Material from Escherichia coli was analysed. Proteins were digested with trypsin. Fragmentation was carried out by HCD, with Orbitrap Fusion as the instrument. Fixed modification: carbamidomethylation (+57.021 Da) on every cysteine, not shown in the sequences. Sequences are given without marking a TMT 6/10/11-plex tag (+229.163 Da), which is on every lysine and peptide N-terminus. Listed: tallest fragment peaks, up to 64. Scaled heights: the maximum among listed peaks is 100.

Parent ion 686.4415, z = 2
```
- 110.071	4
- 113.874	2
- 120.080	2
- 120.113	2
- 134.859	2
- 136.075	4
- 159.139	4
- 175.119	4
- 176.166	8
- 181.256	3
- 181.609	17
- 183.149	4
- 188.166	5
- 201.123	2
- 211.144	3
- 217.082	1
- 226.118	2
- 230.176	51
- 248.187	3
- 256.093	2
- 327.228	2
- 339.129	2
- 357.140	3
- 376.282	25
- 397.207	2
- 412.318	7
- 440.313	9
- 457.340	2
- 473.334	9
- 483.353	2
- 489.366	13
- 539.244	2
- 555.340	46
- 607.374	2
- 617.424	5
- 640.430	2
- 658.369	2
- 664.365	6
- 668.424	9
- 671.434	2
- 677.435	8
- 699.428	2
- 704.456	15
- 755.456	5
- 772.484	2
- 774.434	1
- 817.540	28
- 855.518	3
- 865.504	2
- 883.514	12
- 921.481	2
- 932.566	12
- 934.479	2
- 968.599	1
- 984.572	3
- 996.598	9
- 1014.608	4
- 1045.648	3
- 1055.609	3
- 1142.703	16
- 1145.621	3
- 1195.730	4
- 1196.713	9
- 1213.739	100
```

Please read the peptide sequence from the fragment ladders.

Precursor neutral mass is 1370.868 Da (m/z 686.4415, charge state 2+).

Series: y; read from: C-terminus; start: water plus a proton (19.018):
y1 376.282: +357.264 = K(+229.16)
y2 489.366: +113.084 = L/I
y3 617.424: +128.058 = Q
y4 704.456: +87.032 = S
y5 817.540: +113.084 = L/I
y6 932.566: +115.026 = D
y7 1045.648: +113.082 = L/I
The gap from the last y ion to the whole peptide (MH+) is 326.23, which corresponds to P with the terminal +229.16

b ladder from the N-terminus, baseline proton = 1.007:
b1 327.228: +326.221 = P with the terminal +229.16
b2 440.313: +113.085 = L/I
b3 555.340: +115.027 = D
b4 668.424: +113.084 = L/I
b5 755.456: +87.032 = S
b6 883.514: +128.058 = Q
b7 996.598: +113.084 = L/I
From the last b ion to the whole peptide (MH+, less water): 357.27 = K(+229.16)

The peptide that matches is PIDLSQLK, with a calculated mass of 1370.854 Da. Telling L from I takes more than these masses.

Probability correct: 99%
Peak annotations: 327.23 b1 | 376.28 y1 | 412.32 a2 | 440.31 b2 | 489.37 y2 | 555.34 b3 | 617.42 y3 | 640.43 a4 | 668.42 b4 | 677.44 p-H2O++ | 704.46 y4 | 755.46 b5 | 817.54 y5 | 855.52 a6 | 865.50 b6-H2O | 883.51 b6 | 932.57 y6 | 968.60 a7 | 996.60 b7 | 1045.65 y7